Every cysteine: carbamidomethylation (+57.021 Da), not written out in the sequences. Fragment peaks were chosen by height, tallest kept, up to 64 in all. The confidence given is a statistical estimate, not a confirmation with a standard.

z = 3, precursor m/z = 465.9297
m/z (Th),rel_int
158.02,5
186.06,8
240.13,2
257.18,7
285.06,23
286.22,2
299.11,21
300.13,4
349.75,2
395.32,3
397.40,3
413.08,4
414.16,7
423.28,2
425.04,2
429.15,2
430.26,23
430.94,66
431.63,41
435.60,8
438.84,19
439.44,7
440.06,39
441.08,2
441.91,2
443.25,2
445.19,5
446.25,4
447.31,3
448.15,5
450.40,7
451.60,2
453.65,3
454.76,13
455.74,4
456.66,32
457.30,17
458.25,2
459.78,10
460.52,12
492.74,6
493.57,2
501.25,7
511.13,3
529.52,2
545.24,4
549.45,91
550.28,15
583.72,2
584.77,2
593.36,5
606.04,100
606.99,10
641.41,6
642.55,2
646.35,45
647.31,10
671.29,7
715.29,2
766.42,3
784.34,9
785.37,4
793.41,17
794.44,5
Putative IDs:
- NAIINGDLKPGQR, 0.99
PTMs: none
Theoretical neutral mass: 1394.7630 Da
Mass error: +3.0 ppm
Explained intensity: 38%
Neutral mass: 1394.767 Da
Residues whose order the peaks leave open: N5-K9, P10-R13
Marked peaks: 606.04 (y11²⁺); 549.45 (y10²⁺); 285.06 (y2-H2O or y8-H2O³⁺); 299.11 (b3); 793.41 (b8-H2O); 457.30 (y4); 186.06 (b2); 492.74 (y9²⁺); 641.41 (y12²⁺); 794.44 (b8-H2O iso1); 458.25 (y4 iso1)

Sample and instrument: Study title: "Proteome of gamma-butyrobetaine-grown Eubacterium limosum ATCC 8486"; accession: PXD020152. Sample: Eubacterium limosum. Protease for the digest: trypsin. The data come from Orbitrap Fusion. Fragment masses are of low resolution, good to about 0.5 m/z.